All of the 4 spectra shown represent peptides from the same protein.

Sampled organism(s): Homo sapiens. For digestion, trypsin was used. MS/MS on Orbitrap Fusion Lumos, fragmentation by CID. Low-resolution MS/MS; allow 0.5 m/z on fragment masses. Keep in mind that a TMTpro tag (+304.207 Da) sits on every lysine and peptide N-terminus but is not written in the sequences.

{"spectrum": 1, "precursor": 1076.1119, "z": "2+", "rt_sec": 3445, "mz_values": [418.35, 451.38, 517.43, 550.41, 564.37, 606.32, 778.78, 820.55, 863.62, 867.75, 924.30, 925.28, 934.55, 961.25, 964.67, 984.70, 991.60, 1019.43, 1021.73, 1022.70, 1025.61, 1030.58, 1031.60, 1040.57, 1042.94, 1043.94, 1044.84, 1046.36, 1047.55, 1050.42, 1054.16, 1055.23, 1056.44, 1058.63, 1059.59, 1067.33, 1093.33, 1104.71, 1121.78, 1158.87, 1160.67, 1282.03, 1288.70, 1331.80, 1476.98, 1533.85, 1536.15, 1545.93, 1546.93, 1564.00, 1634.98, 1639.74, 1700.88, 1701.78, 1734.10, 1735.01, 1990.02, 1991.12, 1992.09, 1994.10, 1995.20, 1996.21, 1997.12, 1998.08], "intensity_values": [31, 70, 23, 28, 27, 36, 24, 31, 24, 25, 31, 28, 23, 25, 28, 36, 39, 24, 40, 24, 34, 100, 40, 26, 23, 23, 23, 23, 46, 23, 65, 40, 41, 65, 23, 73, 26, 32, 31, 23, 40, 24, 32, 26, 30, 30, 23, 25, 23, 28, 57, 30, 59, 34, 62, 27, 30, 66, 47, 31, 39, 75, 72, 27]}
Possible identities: {"EGDLTNLLQNQAVK": 0.99}
Assigned peaks:
451.38 y1
550.41 y2
606.32 b3
820.55 b5
863.62 y5
934.55 b6
991.60 y6
1030.58 b7-NH3
1031.60 b7-NH3 iso1
1047.55 b7
1067.33 p-H2O++
1104.71 y7
1160.67 b8
1288.70 b9
1331.80 y9
1545.93 y11
1546.93 y11 iso1
1700.88 b13
1701.78 b13 iso1

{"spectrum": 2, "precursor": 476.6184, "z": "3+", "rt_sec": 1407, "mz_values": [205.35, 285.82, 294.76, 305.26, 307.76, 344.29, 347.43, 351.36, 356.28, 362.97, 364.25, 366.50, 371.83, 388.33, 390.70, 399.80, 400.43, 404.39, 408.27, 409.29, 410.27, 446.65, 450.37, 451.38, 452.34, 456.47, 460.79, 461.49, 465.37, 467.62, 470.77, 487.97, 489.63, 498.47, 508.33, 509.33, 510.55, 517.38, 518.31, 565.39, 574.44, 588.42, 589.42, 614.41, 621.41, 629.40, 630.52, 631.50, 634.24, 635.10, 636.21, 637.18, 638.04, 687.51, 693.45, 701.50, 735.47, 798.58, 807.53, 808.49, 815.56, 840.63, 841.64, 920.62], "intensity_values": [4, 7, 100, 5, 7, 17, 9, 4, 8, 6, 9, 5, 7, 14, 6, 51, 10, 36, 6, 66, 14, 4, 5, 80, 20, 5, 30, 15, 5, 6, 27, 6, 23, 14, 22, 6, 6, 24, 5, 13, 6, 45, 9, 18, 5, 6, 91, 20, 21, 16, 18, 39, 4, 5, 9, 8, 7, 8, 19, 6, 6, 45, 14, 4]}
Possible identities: {"FLQNLVPHR": 0.99}
Assigned peaks:
205.35 y3++
347.43 b3++
404.39 b4++
409.29 y3
410.27 y3 iso1
460.79 b5++
470.77 p-H2O+++
508.33 y4
509.33 y4 iso1
565.39 b2
621.41 y5
693.45 b3
735.47 y6
807.53 b4
808.49 b4 iso1
920.62 b5

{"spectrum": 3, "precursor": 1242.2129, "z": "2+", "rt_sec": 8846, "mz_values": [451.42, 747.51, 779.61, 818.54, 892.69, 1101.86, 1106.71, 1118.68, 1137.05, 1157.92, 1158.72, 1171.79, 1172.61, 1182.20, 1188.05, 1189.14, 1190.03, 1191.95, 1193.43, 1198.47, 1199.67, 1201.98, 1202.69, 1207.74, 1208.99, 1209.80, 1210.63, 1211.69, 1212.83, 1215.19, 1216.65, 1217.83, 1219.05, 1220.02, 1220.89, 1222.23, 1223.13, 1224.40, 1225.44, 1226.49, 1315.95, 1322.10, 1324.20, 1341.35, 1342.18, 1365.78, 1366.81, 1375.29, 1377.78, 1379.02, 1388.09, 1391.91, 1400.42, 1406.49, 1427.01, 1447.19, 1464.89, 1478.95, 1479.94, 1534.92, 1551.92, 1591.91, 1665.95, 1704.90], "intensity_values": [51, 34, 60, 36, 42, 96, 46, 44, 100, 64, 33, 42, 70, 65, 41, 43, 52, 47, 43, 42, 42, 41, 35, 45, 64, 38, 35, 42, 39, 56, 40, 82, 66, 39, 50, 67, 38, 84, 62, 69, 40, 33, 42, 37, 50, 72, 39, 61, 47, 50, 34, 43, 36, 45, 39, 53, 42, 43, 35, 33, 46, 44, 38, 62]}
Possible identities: {"NSQLANSVMQTLLSQLK": 0.99}
Assigned peaks:
451.42 y1
747.51 b4
779.61 y4
818.54 b5
892.69 y5
1106.71 y7
1118.68 b8
1365.78 y9
1366.81 y9 iso1
1377.78 b10
1464.89 y10
1478.95 b11
1479.94 b11 iso1
1551.92 y11
1591.91 b12
1665.95 y12
1704.90 b13

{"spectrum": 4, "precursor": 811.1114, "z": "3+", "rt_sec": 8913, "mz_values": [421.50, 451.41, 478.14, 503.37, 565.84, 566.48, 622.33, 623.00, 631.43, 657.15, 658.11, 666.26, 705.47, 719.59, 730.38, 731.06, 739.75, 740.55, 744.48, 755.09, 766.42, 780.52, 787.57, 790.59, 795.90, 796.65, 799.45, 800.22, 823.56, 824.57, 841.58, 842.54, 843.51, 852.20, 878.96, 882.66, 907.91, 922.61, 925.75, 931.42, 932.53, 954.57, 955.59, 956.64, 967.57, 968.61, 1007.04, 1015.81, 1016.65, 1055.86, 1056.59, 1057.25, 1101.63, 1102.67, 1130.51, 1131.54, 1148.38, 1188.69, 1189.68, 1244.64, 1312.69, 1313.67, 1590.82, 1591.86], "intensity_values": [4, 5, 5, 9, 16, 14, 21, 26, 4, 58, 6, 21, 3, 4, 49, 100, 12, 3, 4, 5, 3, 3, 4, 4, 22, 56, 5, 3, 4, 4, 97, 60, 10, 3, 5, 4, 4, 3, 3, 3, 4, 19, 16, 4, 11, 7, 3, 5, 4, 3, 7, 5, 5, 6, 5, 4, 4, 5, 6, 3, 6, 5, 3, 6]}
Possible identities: {"VTEAFDYLSFLPLQTVQR": 0.99}
Assigned peaks:
421.50 y7++
503.37 y4
565.84 b7++
622.33 b8++
631.43 y5
657.15 b9-H2O++
666.26 b9++
705.47 b4
730.38 b10-H2O++
739.75 b10++
744.48 y6
790.59 y13++
795.90 b11++
823.56 y7-H2O
841.58 y7
842.54 y7 iso1
954.57 y8
967.57 b6
968.61 b6 iso1
1015.81 b15++
1101.63 y9
1130.51 b7
1131.54 b7 iso1
1188.69 y10
1312.69 b9-H2O
1313.67 b9-H2O iso1
1590.82 b11

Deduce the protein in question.
Fanconi anemia group I protein (FANCI, Q9NVI1).

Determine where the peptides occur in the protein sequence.
EGDLTNLLQNQAVK (26-39), FLQNLVPHR (349-357), VTEAFDYLSFLPLQTVQR (481-498), NSQLANSVMQTLLSQLK (616-632).

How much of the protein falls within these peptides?
The covered part amounts to 58 of 1328 residues (4%).